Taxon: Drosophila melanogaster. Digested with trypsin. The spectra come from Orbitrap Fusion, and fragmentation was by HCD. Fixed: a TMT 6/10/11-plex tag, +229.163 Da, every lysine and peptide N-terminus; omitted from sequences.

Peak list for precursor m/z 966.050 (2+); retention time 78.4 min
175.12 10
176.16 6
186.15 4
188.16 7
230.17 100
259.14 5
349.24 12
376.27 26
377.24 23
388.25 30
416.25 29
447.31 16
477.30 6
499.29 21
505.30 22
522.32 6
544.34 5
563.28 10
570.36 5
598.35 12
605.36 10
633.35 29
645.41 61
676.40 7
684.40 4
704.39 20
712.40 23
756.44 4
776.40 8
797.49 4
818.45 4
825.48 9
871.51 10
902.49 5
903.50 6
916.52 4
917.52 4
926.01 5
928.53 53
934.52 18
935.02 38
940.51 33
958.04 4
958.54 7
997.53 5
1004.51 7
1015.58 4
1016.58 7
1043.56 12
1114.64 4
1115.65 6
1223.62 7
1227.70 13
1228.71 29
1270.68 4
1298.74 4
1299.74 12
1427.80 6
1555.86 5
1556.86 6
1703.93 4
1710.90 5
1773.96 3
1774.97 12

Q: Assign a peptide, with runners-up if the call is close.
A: FQQAPTIVVNSAGITR, probability 99%

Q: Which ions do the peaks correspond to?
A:
175.12,y_1
916.52,y_9
1227.70,y_12
1298.74,y_13
377.24,b_1
505.30,b_2
633.35,b_3
704.39,b_4
902.49,b_6
1015.58,b_7
1114.64,b_8
259.14,y_2-NH3
349.24,a_1
477.30,a_2
605.36,a_3
676.40,a_4
230.17,intact tag
917.52,y_9+i
Probably mixed in: WM(ox)VNIDGPEPTAK (2+, m/z 966.51): y_1 376.27, y_2 447.31, b_2 563.28, y_4 645.41, b_4 776.40, y_6 871.51, y_7 928.53, b_6 1004.51, y_8 1043.56, y_10 1270.68